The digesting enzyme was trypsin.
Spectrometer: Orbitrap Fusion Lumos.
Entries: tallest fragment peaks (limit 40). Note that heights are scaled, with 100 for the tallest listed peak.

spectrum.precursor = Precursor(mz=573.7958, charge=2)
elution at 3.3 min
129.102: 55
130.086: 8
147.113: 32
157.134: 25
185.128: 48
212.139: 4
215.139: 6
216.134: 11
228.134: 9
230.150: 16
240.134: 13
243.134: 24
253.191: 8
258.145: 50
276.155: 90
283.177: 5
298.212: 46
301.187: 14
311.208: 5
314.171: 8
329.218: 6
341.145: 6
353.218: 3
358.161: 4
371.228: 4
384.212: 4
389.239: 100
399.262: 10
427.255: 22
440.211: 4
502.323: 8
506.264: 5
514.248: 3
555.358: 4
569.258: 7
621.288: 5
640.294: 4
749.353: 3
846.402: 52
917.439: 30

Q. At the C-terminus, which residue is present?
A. Lysine (K).

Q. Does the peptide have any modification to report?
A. None to report.

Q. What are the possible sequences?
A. TKAPQDVEMK [0.95]

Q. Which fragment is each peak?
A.
- 129.102: y1-H2O
- 846.402: y7
- 147.113: y1
- 917.439: y8
- 230.150: b2
- 301.187: b3
- 130.086: y1-NH3
- 569.258: int. PQDVE
- 341.145: int. PQD
- 283.177: b3-H2O
- 506.264: y4
- 621.288: y5
- 440.211: int. PQDV
- 212.139: b2-H2O
- 749.353: y6

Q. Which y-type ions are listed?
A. y1, y4, y5, y6, y7 and y8.

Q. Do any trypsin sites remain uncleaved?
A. 1: after K2.

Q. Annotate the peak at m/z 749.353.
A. m/z 749.353 is labelled y6, which refers to the last 6 residues (QDVEMK), charge 1+.

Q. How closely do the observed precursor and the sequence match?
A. The expected m/z is 573.7948, making the error +1.7 ppm.